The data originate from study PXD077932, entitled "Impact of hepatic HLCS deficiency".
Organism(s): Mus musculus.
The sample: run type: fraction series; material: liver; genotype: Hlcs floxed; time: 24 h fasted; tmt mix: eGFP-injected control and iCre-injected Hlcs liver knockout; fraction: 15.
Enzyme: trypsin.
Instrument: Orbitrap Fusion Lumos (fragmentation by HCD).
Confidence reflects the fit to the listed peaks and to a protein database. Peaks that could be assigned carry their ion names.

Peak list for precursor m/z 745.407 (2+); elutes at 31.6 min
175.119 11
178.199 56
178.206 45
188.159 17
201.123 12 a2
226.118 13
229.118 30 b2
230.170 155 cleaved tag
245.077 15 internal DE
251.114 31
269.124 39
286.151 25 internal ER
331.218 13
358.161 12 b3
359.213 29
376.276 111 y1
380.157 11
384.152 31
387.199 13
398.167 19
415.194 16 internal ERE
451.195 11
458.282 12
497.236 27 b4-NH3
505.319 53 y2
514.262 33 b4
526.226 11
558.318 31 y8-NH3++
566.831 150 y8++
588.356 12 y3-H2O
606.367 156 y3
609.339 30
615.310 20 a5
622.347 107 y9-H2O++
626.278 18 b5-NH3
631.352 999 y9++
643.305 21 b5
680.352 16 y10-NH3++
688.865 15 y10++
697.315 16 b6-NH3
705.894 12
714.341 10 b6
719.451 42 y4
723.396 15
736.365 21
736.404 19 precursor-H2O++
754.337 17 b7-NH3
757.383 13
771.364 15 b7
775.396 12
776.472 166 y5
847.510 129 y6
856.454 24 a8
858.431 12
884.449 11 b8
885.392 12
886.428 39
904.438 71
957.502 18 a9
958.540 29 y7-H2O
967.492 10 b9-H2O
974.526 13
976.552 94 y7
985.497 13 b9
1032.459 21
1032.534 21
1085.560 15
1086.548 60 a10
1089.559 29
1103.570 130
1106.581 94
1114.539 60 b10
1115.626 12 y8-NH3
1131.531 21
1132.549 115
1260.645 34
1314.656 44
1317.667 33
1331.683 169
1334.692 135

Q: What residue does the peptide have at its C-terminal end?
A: K, that is, lysine.

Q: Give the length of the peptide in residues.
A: 11 residues long.

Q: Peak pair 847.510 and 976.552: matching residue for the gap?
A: The spacing of 129.042 matches glutamate (E), whose residue mass is 129.043.

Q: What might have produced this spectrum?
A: LDEREAGITEK(tmt) - firm

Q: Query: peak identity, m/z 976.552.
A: m/z 976.552 is identified as y7, representing the last 7 residues (EAGITEK), charge 1+.

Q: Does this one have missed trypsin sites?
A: 1 skipped, after R4.

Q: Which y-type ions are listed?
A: y1, y2, y3, y4, y5, y6, y7, y8, y9 and y10.